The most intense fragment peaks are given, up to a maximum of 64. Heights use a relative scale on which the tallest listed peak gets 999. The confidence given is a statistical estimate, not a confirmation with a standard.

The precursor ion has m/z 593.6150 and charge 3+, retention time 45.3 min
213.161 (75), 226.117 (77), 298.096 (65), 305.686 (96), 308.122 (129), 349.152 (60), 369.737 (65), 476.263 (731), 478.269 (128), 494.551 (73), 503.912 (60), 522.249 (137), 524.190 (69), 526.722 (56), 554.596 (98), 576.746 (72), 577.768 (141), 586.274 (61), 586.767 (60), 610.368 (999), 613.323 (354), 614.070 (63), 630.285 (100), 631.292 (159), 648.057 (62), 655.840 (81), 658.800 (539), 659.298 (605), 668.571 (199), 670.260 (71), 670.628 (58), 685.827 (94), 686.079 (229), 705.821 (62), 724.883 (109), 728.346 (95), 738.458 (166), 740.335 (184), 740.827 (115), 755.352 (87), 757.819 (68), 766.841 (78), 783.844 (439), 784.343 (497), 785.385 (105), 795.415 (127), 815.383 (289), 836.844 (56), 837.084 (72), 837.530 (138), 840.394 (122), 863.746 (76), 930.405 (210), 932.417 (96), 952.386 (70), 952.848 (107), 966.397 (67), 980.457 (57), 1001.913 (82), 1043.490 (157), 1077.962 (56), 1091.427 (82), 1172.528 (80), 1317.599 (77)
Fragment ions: 213.161 b2 | 308.122 int(SYG) | 476.263 y4 | 522.249 y9²⁺ | 577.768 y10-H2O²⁺ | 586.767 y10²⁺ | 613.323 y5 | 630.285 y11²⁺ | 658.800 y12²⁺ | 659.298 y12²⁺+i | 728.346 y6 | 740.335 y13²⁺ | 783.844 y14²⁺ | 784.343 y14²⁺+i | 815.383 y7 | 840.394 y15²⁺ | 930.405 y8 | 1043.490 y9 | 1172.528 y10
Rank 1: VLSYGSELDSDHPGFR - very high
PTMs: none
Intensity explained: 50%
Cleavages seen: 12 of 15
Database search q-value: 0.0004
Precursor neutral mass: 1777.823 Da

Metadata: Species of origin: Adineta vaga. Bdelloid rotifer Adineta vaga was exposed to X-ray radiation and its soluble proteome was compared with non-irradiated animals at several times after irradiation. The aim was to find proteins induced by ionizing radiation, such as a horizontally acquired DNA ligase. The sample: material: whole animal soluble protein extract. Cleaved with trypsin. Source instrument: timsTOF Pro.